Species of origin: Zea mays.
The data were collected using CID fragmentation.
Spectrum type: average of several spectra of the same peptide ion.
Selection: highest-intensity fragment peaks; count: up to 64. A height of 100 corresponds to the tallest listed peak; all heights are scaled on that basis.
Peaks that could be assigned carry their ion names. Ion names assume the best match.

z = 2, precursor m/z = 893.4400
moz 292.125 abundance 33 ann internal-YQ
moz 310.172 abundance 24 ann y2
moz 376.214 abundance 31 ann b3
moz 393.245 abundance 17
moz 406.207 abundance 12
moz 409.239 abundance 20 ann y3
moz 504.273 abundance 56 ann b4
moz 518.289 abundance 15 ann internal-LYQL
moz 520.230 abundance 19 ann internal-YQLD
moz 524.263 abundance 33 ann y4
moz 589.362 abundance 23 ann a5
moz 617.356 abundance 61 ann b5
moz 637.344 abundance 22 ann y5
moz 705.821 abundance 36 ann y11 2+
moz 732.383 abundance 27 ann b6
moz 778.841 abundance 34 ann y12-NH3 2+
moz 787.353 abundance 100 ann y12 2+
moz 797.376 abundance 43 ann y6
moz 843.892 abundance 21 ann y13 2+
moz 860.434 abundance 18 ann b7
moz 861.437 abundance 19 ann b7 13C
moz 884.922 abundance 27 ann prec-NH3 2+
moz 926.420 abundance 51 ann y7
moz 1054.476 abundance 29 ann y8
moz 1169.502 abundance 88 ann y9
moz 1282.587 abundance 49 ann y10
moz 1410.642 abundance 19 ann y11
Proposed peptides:
1) VLYQLDQEC[Carbamidomethyl]LDVYK (99%)
Mods: carbamidomethylation on C9; Molecular formula: C80H124N18O26S; Theoretical neutral mass: 1784.8655 Da; Residues whose order the peaks leave open: Y13-K14